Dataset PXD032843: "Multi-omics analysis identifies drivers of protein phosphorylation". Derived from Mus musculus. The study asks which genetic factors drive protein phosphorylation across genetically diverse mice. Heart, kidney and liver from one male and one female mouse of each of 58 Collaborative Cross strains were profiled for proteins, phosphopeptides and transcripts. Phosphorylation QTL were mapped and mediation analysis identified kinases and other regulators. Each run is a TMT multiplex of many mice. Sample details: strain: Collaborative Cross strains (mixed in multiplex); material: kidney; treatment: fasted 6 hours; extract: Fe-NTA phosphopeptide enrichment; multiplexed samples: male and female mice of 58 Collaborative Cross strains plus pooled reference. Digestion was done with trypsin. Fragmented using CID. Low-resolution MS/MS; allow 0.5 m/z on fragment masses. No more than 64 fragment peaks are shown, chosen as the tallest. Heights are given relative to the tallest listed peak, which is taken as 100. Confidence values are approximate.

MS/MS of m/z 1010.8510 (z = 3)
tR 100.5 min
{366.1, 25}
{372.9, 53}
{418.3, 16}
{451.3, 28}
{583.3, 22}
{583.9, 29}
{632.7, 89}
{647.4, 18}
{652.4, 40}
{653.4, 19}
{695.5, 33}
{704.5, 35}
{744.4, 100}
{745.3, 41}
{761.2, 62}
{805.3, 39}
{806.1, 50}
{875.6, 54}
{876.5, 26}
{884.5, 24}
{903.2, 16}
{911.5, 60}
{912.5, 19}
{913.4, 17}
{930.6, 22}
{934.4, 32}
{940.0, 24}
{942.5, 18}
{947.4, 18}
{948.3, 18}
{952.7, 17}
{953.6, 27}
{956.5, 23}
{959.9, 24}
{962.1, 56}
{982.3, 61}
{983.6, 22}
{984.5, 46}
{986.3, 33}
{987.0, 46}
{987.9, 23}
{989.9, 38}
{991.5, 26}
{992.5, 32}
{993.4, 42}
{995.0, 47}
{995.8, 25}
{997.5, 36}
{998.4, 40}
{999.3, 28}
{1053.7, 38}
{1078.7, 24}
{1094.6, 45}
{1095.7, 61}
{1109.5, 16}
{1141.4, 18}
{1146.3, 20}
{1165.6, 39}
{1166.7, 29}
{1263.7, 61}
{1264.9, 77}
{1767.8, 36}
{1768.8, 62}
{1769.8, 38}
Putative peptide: (tmtpro)-ISFPANC(cam)PDTMASAPIAAS(ph)PPVK(tmtpro) (99%)
Modified residues: a TMTpro tag on the N-terminus, carbamidomethylation on C7, phosphorylation on S19 and a TMTpro tag on K23 | Monoisotopic mass: 3029.5253 Da | Precursor error: +1.9 ppm | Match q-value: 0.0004 | Taxon: Mus musculus | Observed mass: 3029.531 Da
Fragment assignments: y4^2 (372.9) | b1 (418.3) | y1 (451.3) | y3 (647.4) | b3 (652.4) | b3+i (653.4) | y4 (744.4) | y4+i (745.3) | b12^2 (805.3) | b14-H2O^2 (875.6) | y6-H3PO4 or b14^2 (884.5) | y5 (911.5) | y5+i (912.5) | b6 (934.4) | y16-H2O^2 (959.9) | y6 (982.3) | b16^2 (989.9) | y7 (1053.7) | b7 (1094.6) | y19^2 or y20-H3PO4^2 (1141.4) | y8 (1166.7) | y9 (1263.7) | b14 (1767.8)